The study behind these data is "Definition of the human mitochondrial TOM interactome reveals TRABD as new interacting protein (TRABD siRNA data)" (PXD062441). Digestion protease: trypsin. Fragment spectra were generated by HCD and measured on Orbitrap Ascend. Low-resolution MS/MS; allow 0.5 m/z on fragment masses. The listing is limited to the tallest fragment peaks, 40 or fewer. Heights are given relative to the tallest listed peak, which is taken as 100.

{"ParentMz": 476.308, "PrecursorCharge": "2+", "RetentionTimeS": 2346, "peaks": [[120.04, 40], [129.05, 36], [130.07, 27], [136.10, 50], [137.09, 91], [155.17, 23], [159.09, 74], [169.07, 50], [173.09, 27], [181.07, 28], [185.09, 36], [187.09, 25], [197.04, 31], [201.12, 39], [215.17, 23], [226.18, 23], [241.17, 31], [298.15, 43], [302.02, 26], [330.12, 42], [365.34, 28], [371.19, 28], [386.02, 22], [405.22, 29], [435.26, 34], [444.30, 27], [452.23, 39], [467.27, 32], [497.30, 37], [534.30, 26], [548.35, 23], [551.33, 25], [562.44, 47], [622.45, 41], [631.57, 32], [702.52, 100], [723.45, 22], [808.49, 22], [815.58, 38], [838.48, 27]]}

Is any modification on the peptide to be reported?
Yes. Modification list: a heavy SILAC label on K1 and a heavy SILAC label on R8.

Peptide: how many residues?
It contains 8 residues.

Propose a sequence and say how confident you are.
1. K[+8.0142]IAILGYR[+10.0083] | 0.99

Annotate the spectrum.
[(185.09, "y1 +R[+10.0083]"), (405.22, "y3 +GY"), (631.57, "y5 +IL"), (702.52, "y6 +A"), (815.58, "y7 +I"), (467.27, "precursor-H2O²⁺"), (136.10, "imm. Y")]

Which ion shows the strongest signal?
At m/z 702.52 the ion is y6, which denotes the last 6 residues (AILGYR), charge 1+.

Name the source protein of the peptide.
GTP-binding protein Rheb (RHEB, Q15382), residues 8 to 15.

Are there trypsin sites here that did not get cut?
No.